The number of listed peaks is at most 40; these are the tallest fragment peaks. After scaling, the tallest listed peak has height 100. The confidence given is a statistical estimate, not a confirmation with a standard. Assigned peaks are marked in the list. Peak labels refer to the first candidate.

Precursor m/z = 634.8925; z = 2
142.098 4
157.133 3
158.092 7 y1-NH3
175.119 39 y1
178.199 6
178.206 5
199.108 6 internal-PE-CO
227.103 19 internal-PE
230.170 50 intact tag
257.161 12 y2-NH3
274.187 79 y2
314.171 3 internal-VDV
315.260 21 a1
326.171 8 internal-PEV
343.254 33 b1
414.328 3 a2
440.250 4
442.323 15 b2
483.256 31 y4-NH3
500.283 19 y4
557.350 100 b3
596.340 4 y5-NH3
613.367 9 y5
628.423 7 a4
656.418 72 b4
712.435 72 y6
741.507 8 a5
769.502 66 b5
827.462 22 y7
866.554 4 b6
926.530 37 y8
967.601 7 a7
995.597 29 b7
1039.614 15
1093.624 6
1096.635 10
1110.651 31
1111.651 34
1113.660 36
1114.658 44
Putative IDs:
1) [+229.1629]-LVDVLPEVR: 0.99
Chemical formula: C55[13C]4H102N13[15N]O16
Monoisotopic mass: 1267.7703 Da
Intensity explained: 80%
Bonds covered: 8 of 8
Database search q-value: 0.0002
Protein's organism: Mus musculus
Precursor neutral mass: 1267.770 Da
Residues the ladder does not order: none

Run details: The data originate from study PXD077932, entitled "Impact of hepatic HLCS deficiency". The sample originates from Mus musculus. The sample: run type: fraction series; material: liver; genotype: Hlcs floxed; time: 24 h fasted; tmt mix: eGFP-injected control and iCre-injected Hlcs liver knockout; fraction: 4. For digestion, trypsin was used. Precursors were fragmented using HCD; instrument: Orbitrap Fusion Lumos.